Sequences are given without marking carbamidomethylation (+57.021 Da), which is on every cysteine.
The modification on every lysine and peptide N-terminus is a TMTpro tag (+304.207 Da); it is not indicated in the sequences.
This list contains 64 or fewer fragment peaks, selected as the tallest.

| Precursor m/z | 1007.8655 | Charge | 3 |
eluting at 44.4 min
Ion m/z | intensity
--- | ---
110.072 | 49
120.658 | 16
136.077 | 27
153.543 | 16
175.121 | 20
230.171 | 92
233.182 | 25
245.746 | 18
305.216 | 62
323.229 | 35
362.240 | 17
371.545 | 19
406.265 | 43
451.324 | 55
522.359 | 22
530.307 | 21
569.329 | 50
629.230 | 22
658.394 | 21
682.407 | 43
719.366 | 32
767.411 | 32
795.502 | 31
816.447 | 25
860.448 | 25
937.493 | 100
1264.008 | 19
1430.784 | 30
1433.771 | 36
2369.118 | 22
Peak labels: 451.32 (y1 +K), 522.36 (y2 +A), 406.27 (b1 +T), 569.33 (b2 +Y), 682.41 (b3 +I), 795.50 (b4 +L), 719.37 (b9^2+), 110.07 (imm(H)), 136.08 (imm(Y)), 305.22 (whole tag)
Candidate: TYILTCEHDVLRDDGIMYAK
Conf.: 0.90
Explained intensity: 40%
Backbone bonds with an ion: 7 of 19
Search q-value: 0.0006
Species: Mus musculus

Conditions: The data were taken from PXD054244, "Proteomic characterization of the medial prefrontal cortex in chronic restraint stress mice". Species: Mus musculus. Recorded for this sample: material: medial prefrontal cortex. The protease here was trypsin. Instrument | Orbitrap Fusion Lumos.